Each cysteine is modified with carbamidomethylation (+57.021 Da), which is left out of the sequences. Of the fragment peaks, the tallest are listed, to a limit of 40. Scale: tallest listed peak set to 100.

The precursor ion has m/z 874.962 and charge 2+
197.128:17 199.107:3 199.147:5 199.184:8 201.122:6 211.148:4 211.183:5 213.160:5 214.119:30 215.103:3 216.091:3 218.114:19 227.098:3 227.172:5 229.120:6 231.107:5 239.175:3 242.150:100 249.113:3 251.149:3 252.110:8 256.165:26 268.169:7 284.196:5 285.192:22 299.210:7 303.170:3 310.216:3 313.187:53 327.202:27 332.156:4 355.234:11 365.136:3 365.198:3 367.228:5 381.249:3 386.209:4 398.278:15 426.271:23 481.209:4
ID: no confident match
Neutral mass: 1747.909 Da

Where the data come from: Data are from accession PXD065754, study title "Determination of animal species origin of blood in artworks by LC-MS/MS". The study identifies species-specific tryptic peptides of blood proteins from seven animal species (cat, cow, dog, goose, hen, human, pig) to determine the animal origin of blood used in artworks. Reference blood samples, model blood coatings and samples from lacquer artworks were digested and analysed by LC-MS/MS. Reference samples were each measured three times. Experimental condition: extract: tryptic peptide digest. Enzyme used for proteolysis: trypsin. Spectra from timsTOF HT.